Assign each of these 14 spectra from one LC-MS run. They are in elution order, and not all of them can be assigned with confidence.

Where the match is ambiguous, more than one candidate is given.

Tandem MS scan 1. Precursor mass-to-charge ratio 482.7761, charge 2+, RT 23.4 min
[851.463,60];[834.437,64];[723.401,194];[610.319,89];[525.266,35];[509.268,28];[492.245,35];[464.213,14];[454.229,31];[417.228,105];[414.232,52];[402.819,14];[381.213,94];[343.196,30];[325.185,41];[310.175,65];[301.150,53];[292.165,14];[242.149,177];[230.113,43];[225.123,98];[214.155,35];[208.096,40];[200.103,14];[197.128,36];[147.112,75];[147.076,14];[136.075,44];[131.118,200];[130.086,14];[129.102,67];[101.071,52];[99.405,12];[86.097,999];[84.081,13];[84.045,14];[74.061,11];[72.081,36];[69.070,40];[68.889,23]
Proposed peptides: {"IQITQAYK": "99%"}
Order not fixed by the main ion series: none
Peak annotations: 147.112 -> y1, 310.175 -> y2, 381.213 -> y3, 509.268 -> y4, 610.319 -> y5, 723.401 -> y6, 851.463 -> y7, 242.149 -> b2, 129.102 -> y1-H2O, 130.086 -> y1-NH3, 292.165 -> y2-H2O, 492.245 -> y4-NH3, 834.437 -> y7-NH3, 417.228 -> y7-H2O 2+, 225.123 -> b2-NH3, 214.155 -> a2, 200.103 -> internal QA, 230.113 -> internal TQ, 301.150 -> internal TQA, 325.185 -> internal QIT-H2O, 343.196 -> internal QIT, 414.232 -> internal ITQA, 464.213 -> internal TQAY, 74.061 -> imm. T, 84.045 -> imm. Q-NH3, 84.081 -> imm. K-NH3, 86.097 -> imm. L/I, 101.071 -> imm. Q, 136.075 -> imm. Y

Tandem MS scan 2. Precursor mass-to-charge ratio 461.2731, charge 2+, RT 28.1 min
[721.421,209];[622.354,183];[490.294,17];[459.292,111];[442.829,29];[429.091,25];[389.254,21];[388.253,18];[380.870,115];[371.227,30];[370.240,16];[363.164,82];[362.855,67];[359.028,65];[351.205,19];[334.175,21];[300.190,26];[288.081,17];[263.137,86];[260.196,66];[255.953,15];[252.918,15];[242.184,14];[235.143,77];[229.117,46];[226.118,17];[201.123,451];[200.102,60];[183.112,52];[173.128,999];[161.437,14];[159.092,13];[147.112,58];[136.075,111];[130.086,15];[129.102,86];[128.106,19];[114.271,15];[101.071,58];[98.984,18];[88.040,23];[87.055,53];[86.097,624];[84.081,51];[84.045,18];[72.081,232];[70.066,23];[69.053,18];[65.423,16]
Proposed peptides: {"SIVYAQLK": "99%"}
Protein: MGC83495 protein (vwa5a.2.L, Q6IND5) | Protein's organism: Xenopus laevis | Order not fixed by the main ion series: S1-I2
Peak annotations: 147.112 -> y1, 260.196 -> y2, 388.253 -> y3, 459.292 -> y4, 622.354 -> y5, 721.421 -> y6, 201.123 -> b2, 300.190 -> b3, 129.102 -> y1-H2O, 130.086 -> y1-NH3, 242.184 -> y2-H2O, 370.240 -> y3-H2O, 371.227 -> y3-NH3, 183.112 -> b2-H2O, 173.128 -> a2, 200.102 -> internal AQ, 235.143 -> internal VY-CO, 263.137 -> internal VY, 334.175 -> internal VYA, 363.164 -> internal YAQ, 72.081 -> imm. V, 84.045 -> imm. Q-NH3, 84.081 -> imm. K-NH3, 86.097 -> imm. L/I, 101.071 -> imm. Q, 136.075 -> imm. Y

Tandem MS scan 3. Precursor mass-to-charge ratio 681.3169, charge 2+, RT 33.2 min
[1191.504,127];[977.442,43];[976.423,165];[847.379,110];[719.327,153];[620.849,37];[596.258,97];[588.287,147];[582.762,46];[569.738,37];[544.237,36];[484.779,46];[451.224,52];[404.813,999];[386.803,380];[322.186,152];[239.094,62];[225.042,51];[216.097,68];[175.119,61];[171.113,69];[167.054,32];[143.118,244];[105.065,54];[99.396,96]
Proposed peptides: {"GISQEQMHEFR": "99%"}
Order not fixed by the main ion series: G1-I2, S3-Q4
Peak annotations: 175.119 -> y1, 322.186 -> y2, 451.224 -> y3, 588.287 -> y4, 719.327 -> y5, 847.379 -> y6, 976.423 -> y7, 1191.504 -> y9, 596.258 -> y9 2+, 171.113 -> b2, 544.237 -> y8-NH3 2+, 143.118 -> a2, 216.097 -> internal SQ

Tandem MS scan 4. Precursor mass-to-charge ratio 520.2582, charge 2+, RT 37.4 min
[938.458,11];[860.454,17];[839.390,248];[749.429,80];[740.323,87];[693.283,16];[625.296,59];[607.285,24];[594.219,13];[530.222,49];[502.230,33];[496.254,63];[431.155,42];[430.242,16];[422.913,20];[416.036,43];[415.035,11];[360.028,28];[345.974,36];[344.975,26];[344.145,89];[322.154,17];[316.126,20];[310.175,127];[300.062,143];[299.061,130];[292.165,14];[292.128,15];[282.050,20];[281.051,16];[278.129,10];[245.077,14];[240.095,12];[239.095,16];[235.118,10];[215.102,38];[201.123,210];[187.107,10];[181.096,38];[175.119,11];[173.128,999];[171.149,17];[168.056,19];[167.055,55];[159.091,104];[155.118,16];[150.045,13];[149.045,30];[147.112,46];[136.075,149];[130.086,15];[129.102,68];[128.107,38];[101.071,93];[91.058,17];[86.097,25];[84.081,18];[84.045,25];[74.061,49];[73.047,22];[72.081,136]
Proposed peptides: {"TVVDEWYK": "99%"}
Order not fixed by the main ion series: none
Peak annotations: 147.112 -> y1, 310.175 -> y2, 496.254 -> y3, 625.296 -> y4, 740.323 -> y5, 839.390 -> y6, 938.458 -> y7, 201.123 -> b2, 129.102 -> y1-H2O, 130.086 -> y1-NH3, 292.165 -> y2-H2O, 607.285 -> y4-H2O, 74.061 -> a1, 173.128 -> a2, 187.107 -> internal VD-CO, 215.102 -> internal VD, 245.077 -> internal DE, 316.126 -> internal EW, 344.145 -> internal VDE, 431.155 -> internal DEW, 530.222 -> internal VDEW, 594.219 -> internal DEWY, 72.081 -> imm. V, 84.045 -> imm. E-H2O, 84.081 -> imm. K-NH3, 136.075 -> imm. Y, 159.091 -> imm. W

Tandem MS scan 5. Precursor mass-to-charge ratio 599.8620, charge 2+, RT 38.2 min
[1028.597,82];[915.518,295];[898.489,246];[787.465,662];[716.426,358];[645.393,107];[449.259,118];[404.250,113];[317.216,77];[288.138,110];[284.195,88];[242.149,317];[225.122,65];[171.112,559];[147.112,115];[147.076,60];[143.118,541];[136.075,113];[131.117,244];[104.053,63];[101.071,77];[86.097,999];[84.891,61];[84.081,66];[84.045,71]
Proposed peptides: {"AVLQAAQLSGLK": "99%"}
Order not fixed by the main ion series: A1-V2, Q7-L8, G10-L11
Peak annotations: 147.112 -> y1, 317.216 -> y3, 404.250 -> y4, 645.393 -> y6, 716.426 -> y7, 787.465 -> y8, 915.518 -> y9, 1028.597 -> y10, 171.112 -> b2, 284.195 -> b3, 898.489 -> y9-NH3, 449.259 -> y9-H2O 2+, 143.118 -> a2, 242.149 -> internal LQ, 84.045 -> imm. Q-NH3, 84.081 -> imm. K-NH3, 86.097 -> imm. L/I, 101.071 -> imm. Q

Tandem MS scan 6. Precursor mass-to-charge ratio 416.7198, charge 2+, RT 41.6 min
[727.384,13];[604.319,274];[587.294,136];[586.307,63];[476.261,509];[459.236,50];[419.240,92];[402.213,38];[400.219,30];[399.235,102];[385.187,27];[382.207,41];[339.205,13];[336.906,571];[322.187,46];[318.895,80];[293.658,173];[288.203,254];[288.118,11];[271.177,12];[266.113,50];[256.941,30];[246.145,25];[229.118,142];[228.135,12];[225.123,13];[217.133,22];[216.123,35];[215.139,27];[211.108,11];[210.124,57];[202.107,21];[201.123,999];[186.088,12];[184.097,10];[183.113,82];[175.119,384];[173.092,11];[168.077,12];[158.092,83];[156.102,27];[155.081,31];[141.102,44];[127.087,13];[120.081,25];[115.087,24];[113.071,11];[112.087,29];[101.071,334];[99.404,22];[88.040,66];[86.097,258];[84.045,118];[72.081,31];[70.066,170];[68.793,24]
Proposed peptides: {"DLQGPFR": "98%"}
Order not fixed by the main ion series: D1-L2
Peak annotations: 175.119 -> y1, 322.187 -> y2, 419.240 -> y3, 476.261 -> y4, 604.319 -> y5, 229.118 -> b2, 158.092 -> y1-NH3, 402.213 -> y3-NH3, 459.236 -> y4-NH3, 587.294 -> y5-NH3, 211.108 -> b2-H2O, 88.040 -> a1, 201.123 -> a2, 127.087 -> internal GP-CO, 155.081 -> internal GP, 186.088 -> internal QG, 70.066 -> imm. P, 84.045 -> imm. Q-NH3, 86.097 -> imm. L/I, 101.071 -> imm. Q, 112.087 -> imm. R-NH3, 120.081 -> imm. F

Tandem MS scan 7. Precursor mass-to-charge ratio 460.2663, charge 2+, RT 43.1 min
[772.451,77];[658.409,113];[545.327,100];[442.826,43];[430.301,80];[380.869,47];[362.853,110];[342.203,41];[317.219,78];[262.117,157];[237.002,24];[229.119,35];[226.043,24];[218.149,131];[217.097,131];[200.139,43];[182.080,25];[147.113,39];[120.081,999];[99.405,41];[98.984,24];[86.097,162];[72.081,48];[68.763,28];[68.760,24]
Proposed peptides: {"FNIDLVAK": "99%"}
Order not fixed by the main ion series: none
Peak annotations: 147.113 -> y1, 218.149 -> y2, 317.219 -> y3, 430.301 -> y4, 545.327 -> y5, 658.409 -> y6, 772.451 -> y7, 262.117 -> b2, 200.139 -> y2-H2O, 229.119 -> internal ID, 342.203 -> internal IDL, 72.081 -> imm. V, 86.097 -> imm. L/I, 120.081 -> imm. F

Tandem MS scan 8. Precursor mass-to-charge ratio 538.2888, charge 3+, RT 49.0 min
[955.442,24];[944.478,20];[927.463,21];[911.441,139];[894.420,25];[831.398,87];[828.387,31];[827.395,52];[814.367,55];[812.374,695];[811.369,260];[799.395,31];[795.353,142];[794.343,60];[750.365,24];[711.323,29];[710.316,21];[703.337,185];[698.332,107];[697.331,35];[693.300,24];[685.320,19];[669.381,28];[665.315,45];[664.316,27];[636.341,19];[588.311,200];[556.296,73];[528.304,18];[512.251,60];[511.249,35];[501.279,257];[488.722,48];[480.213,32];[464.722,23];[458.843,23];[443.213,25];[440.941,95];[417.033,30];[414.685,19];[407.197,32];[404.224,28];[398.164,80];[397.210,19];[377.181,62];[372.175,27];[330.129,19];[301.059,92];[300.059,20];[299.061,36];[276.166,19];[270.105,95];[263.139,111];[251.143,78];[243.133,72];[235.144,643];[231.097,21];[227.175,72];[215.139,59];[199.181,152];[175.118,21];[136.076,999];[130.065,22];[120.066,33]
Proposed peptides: {"LLLEEALQDSPQTR": "99%"}
Protein: DCC-interacting protein 13-beta (appl2.L, Q642Q2) | Protein's organism: Xenopus laevis | Order not fixed by the main ion series: L3-A6
Peak annotations: 175.118 -> y1, 276.166 -> y2, 404.224 -> y3, 501.279 -> y4, 251.143 -> y4 2+, 588.311 -> y5, 703.337 -> y6, 831.398 -> y7, 944.478 -> y8, 227.175 -> b2, 669.381 -> b6, 685.320 -> y6-H2O, 814.367 -> y7-NH3, 407.197 -> y7-H2O 2+, 199.181 -> a2, 330.129 -> internal EEA, 372.175 -> internal LEE, 443.213 -> internal LEEA

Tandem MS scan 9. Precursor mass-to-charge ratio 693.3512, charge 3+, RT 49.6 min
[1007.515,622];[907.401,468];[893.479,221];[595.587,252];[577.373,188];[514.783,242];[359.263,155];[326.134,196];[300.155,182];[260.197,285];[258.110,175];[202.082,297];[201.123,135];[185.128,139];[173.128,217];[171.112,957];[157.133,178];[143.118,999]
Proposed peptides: {"AVEVDATASNLNSNDAFVLK": "90%"}
Order not fixed by the main ion series: A1-V2, V4-L11, S13-D15, A16-F17, L19-K20
Peak annotations: 260.197 -> y2, 359.263 -> y3, 577.373 -> y5, 893.479 -> y8, 1007.515 -> y9, 171.112 -> b2, 300.155 -> b3, 143.118 -> a2, 202.082 -> internal SN

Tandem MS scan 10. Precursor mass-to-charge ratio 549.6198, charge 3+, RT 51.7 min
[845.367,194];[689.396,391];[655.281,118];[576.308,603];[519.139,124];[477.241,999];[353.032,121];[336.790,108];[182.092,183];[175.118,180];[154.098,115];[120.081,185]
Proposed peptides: {"MEEIDQVILVGGSTR": "90%"}
Protein: Hypoxia up-regulated protein 1 (hyou1.L, A0A1L8FLI2) | Protein's organism: Xenopus laevis | Order not fixed by the main ion series: M1-V7, G11-T14
Peak annotations: 175.118 -> y1, 477.241 -> y5, 576.308 -> y6, 689.396 -> y7, 845.367 -> b7

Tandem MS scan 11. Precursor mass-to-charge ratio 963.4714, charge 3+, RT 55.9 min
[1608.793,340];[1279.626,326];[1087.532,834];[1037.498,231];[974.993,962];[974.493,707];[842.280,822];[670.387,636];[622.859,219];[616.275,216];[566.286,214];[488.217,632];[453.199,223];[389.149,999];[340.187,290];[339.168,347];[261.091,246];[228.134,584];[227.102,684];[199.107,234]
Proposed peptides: {"MEQVQVPEPEISELEIDDHPVAQQK": "90%"}
Order not fixed by the main ion series: M1-E2, P7-E8, P9-I11, S12-L14, E15-I16, D17-H19, P20-K25
Peak annotations: 670.387 -> y6, 1037.498 -> y9, 1279.626 -> y11, 1608.793 -> y14, 974.493 -> y17 2+, 1087.532 -> y19 2+, 261.091 -> b2, 389.149 -> b3, 488.217 -> b4, 616.275 -> b5, 199.107 -> internal PE-CO, 227.102 -> internal PE, 228.134 -> internal QV, 340.187 -> internal PEI, 453.199 -> internal PEPE, 974.993 -> y17 2+ isotope

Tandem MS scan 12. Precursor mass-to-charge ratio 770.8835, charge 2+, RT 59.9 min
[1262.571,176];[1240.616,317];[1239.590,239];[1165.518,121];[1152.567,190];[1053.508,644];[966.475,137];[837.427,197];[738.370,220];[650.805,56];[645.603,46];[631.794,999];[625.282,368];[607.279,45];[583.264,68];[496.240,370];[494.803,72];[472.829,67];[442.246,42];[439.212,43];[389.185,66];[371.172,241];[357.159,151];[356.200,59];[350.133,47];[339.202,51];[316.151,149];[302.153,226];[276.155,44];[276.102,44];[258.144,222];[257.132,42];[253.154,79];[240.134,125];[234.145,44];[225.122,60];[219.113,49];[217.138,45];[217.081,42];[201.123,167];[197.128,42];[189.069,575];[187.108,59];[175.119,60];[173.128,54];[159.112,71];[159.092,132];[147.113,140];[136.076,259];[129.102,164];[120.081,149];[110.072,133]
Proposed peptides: {"MGLSVSEVIEGYEK": "99%"}
Protein: T-complex protein 1 subunit theta (cct8.L, Q7ZTL5) | Protein's organism: Xenopus laevis | Order not fixed by the main ion series: M1-G2, G11-Y12
Peak annotations: 147.113 -> y1, 276.155 -> y2, 496.240 -> y4, 625.282 -> y5, 738.370 -> y6, 837.427 -> y7, 966.475 -> y8, 1053.508 -> y9, 1152.567 -> y10, 189.069 -> b2, 302.153 -> b3, 389.185 -> b4, 129.102 -> y1-H2O, 258.144 -> y2-H2O, 371.172 -> b4-H2O, 159.112 -> internal SV-CO, 173.128 -> internal LS-CO, 187.108 -> internal SV, 201.123 -> internal LS, 217.081 -> internal SE, 316.151 -> internal VSE, 350.133 -> internal EGY, 136.076 -> imm. Y

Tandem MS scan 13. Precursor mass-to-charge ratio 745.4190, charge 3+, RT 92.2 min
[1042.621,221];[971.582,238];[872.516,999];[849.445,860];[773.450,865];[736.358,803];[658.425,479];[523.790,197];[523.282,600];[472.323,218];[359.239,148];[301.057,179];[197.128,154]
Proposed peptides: {"VHAELADILTEAVVDSVLAIR": "90%"}
Protein: Chaperonin containing TCP1 subunit 6A S homeolog (cct6a.S, Q6GMA6) | Protein's organism: Xenopus laevis | Order not fixed by the main ion series: V1-D7, L9-E11, S16-V17, A19-R21
Peak annotations: 359.239 -> y3, 472.323 -> y4, 658.425 -> y6, 773.450 -> y7, 872.516 -> y8, 971.582 -> y9, 1042.621 -> y10, 736.358 -> b7, 849.445 -> b8, 523.282 -> b10-H2O 2+

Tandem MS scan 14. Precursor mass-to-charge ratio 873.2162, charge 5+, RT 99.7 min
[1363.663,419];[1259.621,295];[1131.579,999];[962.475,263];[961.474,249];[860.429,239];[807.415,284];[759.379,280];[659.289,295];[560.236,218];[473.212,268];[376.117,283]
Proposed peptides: {"AAPFNNWMEGAMEDLQDTFIVHTIEEIQGLTTAHEQFK": "60%"}
Peak annotations: 759.379 -> y6, 860.429 -> y7, 961.474 -> y8, 1131.579 -> y10, 376.117 -> internal MED, 473.212 -> internal PFNN, 659.289 -> internal PFNNW, 962.475 -> y8 isotope

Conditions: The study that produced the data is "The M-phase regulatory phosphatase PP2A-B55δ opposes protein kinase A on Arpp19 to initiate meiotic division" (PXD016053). The sample material stems from Xenopus laevis. Proteins trypsin-digested overnight, desalted on ZipTip C18; nanoLC (50 cm PepMap C18, 98 min gradient) on Q Exactive Plus, full scan 70,000 resolution, HCD Top20 data-dependent MS/MS. Proteins were cut into peptides with trypsin. Tandem mass spectra were obtained on Q Exactive Plus.